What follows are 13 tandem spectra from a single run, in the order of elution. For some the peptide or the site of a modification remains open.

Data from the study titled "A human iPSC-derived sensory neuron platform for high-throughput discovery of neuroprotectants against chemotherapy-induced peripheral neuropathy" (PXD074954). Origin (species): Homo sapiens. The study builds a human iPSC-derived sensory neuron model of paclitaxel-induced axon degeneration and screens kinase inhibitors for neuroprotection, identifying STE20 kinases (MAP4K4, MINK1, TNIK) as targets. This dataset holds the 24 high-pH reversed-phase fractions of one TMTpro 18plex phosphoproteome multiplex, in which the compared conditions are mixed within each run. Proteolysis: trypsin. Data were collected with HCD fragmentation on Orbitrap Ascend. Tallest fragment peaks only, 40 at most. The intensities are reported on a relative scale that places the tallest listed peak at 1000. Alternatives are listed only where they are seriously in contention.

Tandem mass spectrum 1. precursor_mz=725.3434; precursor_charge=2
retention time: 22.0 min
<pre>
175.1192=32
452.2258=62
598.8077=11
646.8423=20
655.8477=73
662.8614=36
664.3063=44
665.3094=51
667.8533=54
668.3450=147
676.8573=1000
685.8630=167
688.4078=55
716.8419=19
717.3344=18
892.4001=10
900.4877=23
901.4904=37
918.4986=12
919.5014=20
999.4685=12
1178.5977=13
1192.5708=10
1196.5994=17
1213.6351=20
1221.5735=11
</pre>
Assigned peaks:
mz,ion
175.1192,y1 +R
452.2258,y3 +YN
664.3063,y5 +PD
688.4078,b4-H3PO4
900.4877,b6-H3PO4
716.8419,p-NH3++
Likeliest peptide: (+304.21)-RSAS(+79.97)PDYNR
Probability: 75%
Other contenders: (+304.21)-RS(+79.97)ASPDYNR (15%)
The fragments leave the site open.
Protein's organism: Homo sapiens; Neutral mass: 1448.672 Da

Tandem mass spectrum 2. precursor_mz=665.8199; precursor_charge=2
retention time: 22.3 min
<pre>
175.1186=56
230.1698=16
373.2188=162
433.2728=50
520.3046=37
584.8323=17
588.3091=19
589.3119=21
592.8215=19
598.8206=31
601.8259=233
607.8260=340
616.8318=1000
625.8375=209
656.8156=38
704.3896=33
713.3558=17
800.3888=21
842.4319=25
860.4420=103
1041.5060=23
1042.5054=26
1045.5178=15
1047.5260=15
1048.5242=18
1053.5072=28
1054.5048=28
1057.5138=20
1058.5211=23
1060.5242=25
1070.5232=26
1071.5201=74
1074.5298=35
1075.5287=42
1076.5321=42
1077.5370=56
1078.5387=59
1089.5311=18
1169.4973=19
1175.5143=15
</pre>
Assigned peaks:
mz,ion
175.1186,y1 +R
373.2188,y3 +PT
433.2728,b1 +(+304.21)-Q
520.3046,b2 +S
704.3896,b4 +PS
713.3558,y7-H3PO4
800.3888,y8-H3PO4
860.4420,b6-H3PO4
616.8318,p-H3PO4++
656.8156,p-H2O++
Likeliest peptide: (+304.21)-QSPSSS(+79.97)PTR
Probability: 85%
Other contenders: (+304.21)-QSPSS(+79.97)SPTR (10%)
The fragments leave the site open.
PTMs: a TMTpro tag on the N-terminus and phosphorylation on S6; Protein's organism: Homo sapiens; Neutral mass: 1329.625 Da; Residues the ladder does not order: P3-S4, S5-S6, P7-T8

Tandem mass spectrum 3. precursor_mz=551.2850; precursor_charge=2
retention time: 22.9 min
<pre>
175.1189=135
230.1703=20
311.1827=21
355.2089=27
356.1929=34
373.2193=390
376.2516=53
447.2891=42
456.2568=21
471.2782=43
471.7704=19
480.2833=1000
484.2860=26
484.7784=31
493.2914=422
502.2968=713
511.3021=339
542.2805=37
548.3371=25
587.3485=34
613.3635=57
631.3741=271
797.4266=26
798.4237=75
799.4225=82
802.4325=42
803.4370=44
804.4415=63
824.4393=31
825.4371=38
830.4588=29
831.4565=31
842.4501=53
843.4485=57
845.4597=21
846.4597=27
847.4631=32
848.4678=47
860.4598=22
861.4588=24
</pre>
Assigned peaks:
mz,ion
175.1189,y1 +R
373.2193,y3 +PT
376.2516,b1 +(+304.21)-A
447.2891,b2 +A
548.3371,b3 +T
355.2089,y3-H2O
356.1929,y3-NH3
456.2568,y4-H3PO4
631.3741,b4-H3PO4
502.2968,p-H3PO4++
542.2805,p-H2O++
Likeliest peptide: (+304.21)-AATT(+79.97)PTR
Probability: 98%
PTMs: a TMTpro tag on the N-terminus and phosphorylation on T4; Protein's organism: Homo sapiens; Neutral mass: 1100.555 Da; Residues the ladder does not order: P5-T6

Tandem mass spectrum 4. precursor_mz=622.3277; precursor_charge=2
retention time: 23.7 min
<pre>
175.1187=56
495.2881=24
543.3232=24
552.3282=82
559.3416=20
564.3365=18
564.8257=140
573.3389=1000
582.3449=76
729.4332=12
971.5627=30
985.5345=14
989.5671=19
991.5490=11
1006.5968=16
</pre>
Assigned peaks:
mz,ion
175.1187,y1 +R
729.4332,b4-H3PO4
971.5627,b6-H3PO4
573.3389,p-H3PO4++
Likeliest peptide: (+304.21)-RAQS(+79.97)IER
Probability: 90%
PTMs: a TMTpro tag on the N-terminus and phosphorylation on S4; Protein's organism: Homo sapiens; Neutral mass: 1242.641 Da; Residues the ladder does not order: R1-E6

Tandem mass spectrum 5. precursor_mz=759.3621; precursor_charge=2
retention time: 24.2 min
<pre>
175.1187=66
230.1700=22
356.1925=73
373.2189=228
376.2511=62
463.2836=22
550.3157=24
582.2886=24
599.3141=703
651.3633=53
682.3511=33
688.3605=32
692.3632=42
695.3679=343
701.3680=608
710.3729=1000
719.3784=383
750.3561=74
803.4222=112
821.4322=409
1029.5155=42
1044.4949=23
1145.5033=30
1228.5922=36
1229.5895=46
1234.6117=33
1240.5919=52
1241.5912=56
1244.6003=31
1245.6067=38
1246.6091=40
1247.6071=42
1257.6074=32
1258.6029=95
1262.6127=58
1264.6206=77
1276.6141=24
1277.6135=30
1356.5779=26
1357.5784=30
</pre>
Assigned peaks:
mz,ion
175.1187,y1 +R
373.2189,y3 +PT
599.3141,y5 +PE
376.2511,b1 +(+304.21)-A
463.2836,b2 +S
550.3157,b3 +S
651.3633,b4 +T
1145.5033,b8
356.1925,y3-NH3
582.2886,y5-NH3
682.3511,y6-H3PO4
1044.4949,y10-H3PO4
821.4322,b6-H3PO4
710.3729,p-H3PO4++
750.3561,p-H2O++
Likeliest peptide: (+304.21)-ASSTST(+79.97)PEPTR
Probability: 85%
Other contenders: (+304.21)-ASSTS(+79.97)TPEPTR (10%)
The fragments leave the site open.
PTMs: a TMTpro tag on the N-terminus and phosphorylation on T6; Protein's organism: Homo sapiens; Neutral mass: 1516.710 Da; Residues the ladder does not order: S5-T6, P7-E8, P9-T10

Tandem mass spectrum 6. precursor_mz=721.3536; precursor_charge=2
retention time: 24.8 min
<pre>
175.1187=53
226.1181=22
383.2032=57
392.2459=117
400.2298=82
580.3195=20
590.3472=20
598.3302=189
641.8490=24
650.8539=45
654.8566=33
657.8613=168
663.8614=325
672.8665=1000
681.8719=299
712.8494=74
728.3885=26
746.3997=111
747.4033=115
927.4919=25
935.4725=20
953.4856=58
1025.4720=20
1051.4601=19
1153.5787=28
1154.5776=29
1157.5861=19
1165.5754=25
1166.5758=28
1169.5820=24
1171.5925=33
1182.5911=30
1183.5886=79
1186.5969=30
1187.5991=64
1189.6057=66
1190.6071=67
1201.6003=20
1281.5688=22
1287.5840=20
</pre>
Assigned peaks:
mz,ion
175.1187,y1 +R
400.2298,y3 +PQ
598.3302,y5 +PT
392.2459,b1 +(+304.21)-S
590.3472,b3 +PT
383.2032,y3-NH3
580.3195,y5-H2O
746.3997,b5-H3PO4
Likeliest peptide: (+304.21)-SPTSS(+79.97)PTPQR
Probability: 90%
Other contenders: (+304.21)-SPTS(+79.97)SPTPQR (10%)
The fragments leave the site open.
PTMs: a TMTpro tag on the N-terminus and phosphorylation on S5; Protein's organism: Homo sapiens; Neutral mass: 1440.693 Da; Residues the ladder does not order: P2-T3, S4-S5, P6-T7, P8-Q9

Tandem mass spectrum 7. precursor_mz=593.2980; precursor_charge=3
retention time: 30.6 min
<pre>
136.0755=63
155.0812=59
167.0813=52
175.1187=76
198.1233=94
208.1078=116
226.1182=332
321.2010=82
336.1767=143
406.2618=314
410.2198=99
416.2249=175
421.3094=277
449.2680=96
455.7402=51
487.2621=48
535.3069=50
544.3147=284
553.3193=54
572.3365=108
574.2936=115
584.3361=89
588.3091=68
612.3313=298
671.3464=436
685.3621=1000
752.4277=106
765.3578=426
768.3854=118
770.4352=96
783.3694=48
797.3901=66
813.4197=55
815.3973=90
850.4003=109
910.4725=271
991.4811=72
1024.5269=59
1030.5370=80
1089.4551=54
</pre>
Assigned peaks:
mz,ion
175.1187,y1 +R
487.2621,y4 +SPQ
588.3091,y5 +T
685.3621,y6 +P
813.4197,y7 +Q
910.4725,y8 +P
455.7402,y8++
406.2618,b1 +(+304.21)-T
572.3365,b3-H3PO4
770.4352,b5-H3PO4
850.4003,b5-H2O
Likeliest peptide: (+304.21)-TPS(+79.97)PTPQPTSPQR
Probability: 90%
Other contenders: (+304.21)-TPSPT(+79.97)PQPTSPQR (5%)
The fragments leave the site open.
PTMs: a TMTpro tag on the N-terminus and phosphorylation on S3; Protein's organism: Homo sapiens; Neutral mass: 1776.872 Da; Residues the ladder does not order: P2-T5, S10-Q12

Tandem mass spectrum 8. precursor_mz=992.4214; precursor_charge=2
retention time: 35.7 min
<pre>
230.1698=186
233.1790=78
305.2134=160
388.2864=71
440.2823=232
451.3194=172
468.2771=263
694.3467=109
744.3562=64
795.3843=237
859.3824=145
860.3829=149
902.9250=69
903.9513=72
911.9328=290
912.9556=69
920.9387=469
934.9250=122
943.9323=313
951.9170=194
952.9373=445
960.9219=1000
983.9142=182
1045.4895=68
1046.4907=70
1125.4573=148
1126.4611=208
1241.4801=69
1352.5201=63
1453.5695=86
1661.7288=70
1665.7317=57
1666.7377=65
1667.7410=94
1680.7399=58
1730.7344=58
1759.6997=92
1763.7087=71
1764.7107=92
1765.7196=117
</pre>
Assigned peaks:
mz,ion
451.3194,y1 +K(+304.21)
694.3467,y2 +Y(+79.97)
1125.4573,y5 +STY(+79.97)
468.2771,b1 +(+304.21)-Y
744.3562,b3 +M(+15.99)E
859.3824,b4 +D
795.3843,b4-CH4SO
440.2823,a1
983.9142,p-NH3++
305.2134,whole tag
860.3829,b4 M+1
Likeliest peptide: (+304.21)-YM(+15.99)EDSTY(+79.97)Y(+79.97)K(+304.21)
Probability: 40%
Other contenders: (+304.21)-YM(+15.99)EDS(+79.97)TYY(+79.97)K(+304.21) (30%); (+304.21)-YM(+15.99)EDST(+79.97)YY(+79.97)K(+304.21) (20%)
The fragments leave the site open.
Protein's organism: Homo sapiens; Neutral mass: 1982.828 Da

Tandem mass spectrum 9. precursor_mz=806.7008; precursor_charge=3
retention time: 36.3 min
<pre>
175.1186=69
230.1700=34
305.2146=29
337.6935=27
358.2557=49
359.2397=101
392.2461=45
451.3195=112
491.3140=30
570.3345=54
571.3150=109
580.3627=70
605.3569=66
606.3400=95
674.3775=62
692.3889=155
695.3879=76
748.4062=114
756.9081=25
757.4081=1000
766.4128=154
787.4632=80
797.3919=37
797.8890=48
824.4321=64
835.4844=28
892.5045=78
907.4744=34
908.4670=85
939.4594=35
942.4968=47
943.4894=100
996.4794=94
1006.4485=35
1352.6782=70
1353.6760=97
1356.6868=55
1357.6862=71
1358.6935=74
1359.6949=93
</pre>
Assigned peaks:
mz,ion
451.3195,y1 +K(+304.21)
580.3627,y2 +E
695.3879,y3 +D
824.4321,y4 +E
939.4594,y5 +D
996.4794,y6 +G
605.3569,b4
692.3889,b5 +S
892.5045,b7 +IS
674.3775,b5-H2O
787.4632,b6-H2O
305.2146,whole tag
Likeliest peptide: (+304.21)-AASASISS(+79.97)M(+15.99)SEGDEDEK(+304.21)
Probability: 55%
Other contenders: (+304.21)-AASASISSM(+15.99)S(+79.97)EGDEDEK(+304.21) (40%)
The fragments leave the site open.
Protein's organism: Homo sapiens; Neutral mass: 2417.081 Da

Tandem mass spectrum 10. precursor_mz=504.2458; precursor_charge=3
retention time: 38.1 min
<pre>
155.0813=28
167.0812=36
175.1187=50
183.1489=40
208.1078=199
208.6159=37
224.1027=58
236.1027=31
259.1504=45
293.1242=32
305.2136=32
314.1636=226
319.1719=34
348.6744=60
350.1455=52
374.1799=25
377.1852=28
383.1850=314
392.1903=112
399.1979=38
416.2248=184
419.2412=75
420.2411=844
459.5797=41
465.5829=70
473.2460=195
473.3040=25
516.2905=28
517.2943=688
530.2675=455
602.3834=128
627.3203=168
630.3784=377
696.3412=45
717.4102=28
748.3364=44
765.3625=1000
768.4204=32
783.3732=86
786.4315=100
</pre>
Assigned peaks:
mz,ion
175.1187,y1 +R
319.1719,y3 +GS
416.2248,y4 +P
208.6159,y4++
473.2460,y5 +G
530.2675,y6 +G
627.3203,y7 +P
314.1636,y7++
420.2411,b1 +(+304.21)-D
517.2943,b2 +P
630.3784,b3 +L
717.4102,b4 +S
399.1979,y4-NH3
696.3412,y8-H3PO4
348.6744,y8-H3PO4++
783.3732,y9-H3PO4
392.1903,y9-H3PO4++
786.4315,b5-H3PO4
602.3834,a3
155.0813,internal PG
305.2136,whole tag
Likeliest peptide: (+304.21)-DPLSS(+79.97)PGGPGSR
Probability: 99%
PTMs: a TMTpro tag on the N-terminus and phosphorylation on S5; Protein's organism: Homo sapiens; Neutral mass: 1509.716 Da; Residues the ladder does not order: G10-S11

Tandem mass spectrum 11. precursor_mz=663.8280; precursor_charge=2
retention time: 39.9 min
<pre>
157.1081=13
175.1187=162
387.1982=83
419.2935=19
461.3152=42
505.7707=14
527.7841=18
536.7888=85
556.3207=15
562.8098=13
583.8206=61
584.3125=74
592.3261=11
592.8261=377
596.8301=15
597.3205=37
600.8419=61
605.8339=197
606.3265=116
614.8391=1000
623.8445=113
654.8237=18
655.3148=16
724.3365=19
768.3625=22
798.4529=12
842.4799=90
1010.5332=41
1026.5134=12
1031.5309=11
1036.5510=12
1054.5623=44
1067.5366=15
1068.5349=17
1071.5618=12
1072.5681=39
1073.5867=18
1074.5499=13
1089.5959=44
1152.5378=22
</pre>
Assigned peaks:
mz,ion
175.1187,y1 +R
387.1982,y3 +PD
461.3152,b1 +(+304.21)-R
1152.5378,b7
157.1081,y1-H2O
768.3625,y7-H3PO4
842.4799,b5-H3PO4
1054.5623,b7-H3PO4
527.7841,b7-H3PO4++
614.8391,p-H3PO4++
654.8237,p-H2O++
655.3148,p-NH3++
Likeliest peptide: (+304.21)-RPNTS(+79.97)PDR
Probability: 80%
Other contenders: (+304.21)-RPNT(+79.97)SPDR (10%)
The fragments leave the site open.
Protein's organism: Homo sapiens; Neutral mass: 1325.641 Da

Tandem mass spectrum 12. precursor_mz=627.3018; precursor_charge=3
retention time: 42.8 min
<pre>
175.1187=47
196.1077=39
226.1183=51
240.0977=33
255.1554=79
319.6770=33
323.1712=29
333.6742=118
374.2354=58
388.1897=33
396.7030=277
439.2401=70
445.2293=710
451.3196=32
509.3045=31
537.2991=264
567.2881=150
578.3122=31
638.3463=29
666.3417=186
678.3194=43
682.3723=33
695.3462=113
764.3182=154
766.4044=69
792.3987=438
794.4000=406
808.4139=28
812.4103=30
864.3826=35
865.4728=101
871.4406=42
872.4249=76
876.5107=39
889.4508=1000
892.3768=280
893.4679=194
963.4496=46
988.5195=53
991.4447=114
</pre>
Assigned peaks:
mz,ion
175.1187,y1 +R
567.2881,y5
695.3462,y6 +Q
792.3987,y7 +P
396.7030,y7++
889.4508,y8 +P
445.2293,y8++
988.5195,y9 +V
764.3182,b3 +(+304.21)-S(+79.97)YE
892.3768,b4 +Q
991.4447,b5 +V
678.3194,y6-NH3
388.1897,y7-NH3++
871.4406,y8-H2O
872.4249,y8-NH3
537.2991,b2-H3PO4
666.3417,b3-H3PO4
794.4000,b4-H3PO4
893.4679,b5-H3PO4
864.3826,a4
963.4496,a5
226.1183,internal PQ
323.1712,internal PPQ
Likeliest peptide: (+304.21)-S(+79.97)YEQVPPQGFTSR
Probability: 99%
PTMs: a TMTpro tag on the N-terminus and phosphorylation on S1; Protein's organism: Homo sapiens; Neutral mass: 1878.884 Da; Residues the ladder does not order: S1-E3, G9-S12

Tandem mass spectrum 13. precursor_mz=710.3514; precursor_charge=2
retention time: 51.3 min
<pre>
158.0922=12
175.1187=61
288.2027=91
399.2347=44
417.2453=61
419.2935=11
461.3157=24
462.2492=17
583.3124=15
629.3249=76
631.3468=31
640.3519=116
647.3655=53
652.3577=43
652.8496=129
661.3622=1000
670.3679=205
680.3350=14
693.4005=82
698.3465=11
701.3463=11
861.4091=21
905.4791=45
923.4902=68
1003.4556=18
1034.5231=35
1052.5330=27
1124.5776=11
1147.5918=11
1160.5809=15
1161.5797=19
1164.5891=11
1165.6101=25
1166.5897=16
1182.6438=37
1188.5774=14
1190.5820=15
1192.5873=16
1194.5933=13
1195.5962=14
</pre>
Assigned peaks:
mz,ion
175.1187,y1 +R
288.2027,y2 +L
417.2453,y3 +E
629.3249,y5 +PD
461.3157,b1 +(+304.21)-R
1003.4556,b5
158.0922,y1-NH3
399.2347,y3-H2O
698.3465,y6-H3PO4
861.4091,y7-H3PO4
693.4005,b3-H3PO4
905.4791,b5-H3PO4
1034.5231,b6-H3PO4
661.3622,p-H3PO4++
701.3463,p-H2O++
Likeliest peptide: (+304.21)-RYS(+79.97)PDELR
Probability: 99%
PTMs: a TMTpro tag on the N-terminus and phosphorylation on S3; Protein's organism: Homo sapiens; Neutral mass: 1418.688 Da; Residues the ladder does not order: Y2-S3, P4-D5